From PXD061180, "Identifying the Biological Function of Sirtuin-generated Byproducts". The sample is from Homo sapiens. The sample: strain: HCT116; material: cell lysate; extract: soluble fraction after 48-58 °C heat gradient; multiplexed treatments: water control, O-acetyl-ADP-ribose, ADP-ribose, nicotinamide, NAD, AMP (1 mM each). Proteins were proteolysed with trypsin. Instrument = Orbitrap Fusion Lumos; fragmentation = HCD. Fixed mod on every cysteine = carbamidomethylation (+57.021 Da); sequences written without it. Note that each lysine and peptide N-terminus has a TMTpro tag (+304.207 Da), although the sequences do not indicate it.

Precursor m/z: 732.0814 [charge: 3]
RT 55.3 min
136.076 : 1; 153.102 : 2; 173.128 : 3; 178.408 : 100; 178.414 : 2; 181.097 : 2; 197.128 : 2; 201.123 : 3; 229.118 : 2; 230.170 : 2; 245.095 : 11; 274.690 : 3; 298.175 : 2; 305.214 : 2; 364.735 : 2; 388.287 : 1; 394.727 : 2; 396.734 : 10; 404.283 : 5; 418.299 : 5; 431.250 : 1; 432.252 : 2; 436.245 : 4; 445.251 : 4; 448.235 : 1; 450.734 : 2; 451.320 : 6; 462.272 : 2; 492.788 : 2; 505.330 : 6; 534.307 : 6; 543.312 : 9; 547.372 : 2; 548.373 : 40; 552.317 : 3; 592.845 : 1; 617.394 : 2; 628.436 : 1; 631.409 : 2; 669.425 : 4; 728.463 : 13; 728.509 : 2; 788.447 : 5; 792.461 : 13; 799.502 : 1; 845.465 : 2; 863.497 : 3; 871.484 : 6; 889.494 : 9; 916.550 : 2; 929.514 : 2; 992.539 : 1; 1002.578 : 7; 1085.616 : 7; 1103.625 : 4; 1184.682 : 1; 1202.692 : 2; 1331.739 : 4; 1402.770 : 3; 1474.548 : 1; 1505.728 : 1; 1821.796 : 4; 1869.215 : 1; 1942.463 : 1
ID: LSPEGTLTVEAPM[+15.9949]PK - near certain
Explained intensity: 44%
Backbone bonds with an ion: 11 of 14
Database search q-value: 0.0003
Protein match: Heat shock protein beta-1 (HSPB1, P04792)
Species: Homo sapiens
Measured neutral mass: 2193.222 Da
Cleavage: one end was not made by the enzyme
Stretches of unproven order: P3-G5, P12-M13
Fragment annotation: 451.320 y1; 548.373 y2; 274.690 y2++; 792.461 y4; 396.734 y4++; 863.497 y5; 432.252 y5++; 992.539 y6; 418.299 b1; 505.330 b2; 788.447 b5; 889.494 b6; 1002.578 b7; 1103.625 b8; 1202.692 b9; 1331.739 b10; 1402.770 b11; 631.409 y3-CH4SO; 728.463 y4-CH4SO; 364.735 y4-CH4SO++; 799.502 y5-CH4SO; 871.484 b6-H2O; 1085.616 b8-H2O; 1184.682 b9-H2O; 305.214 intact tag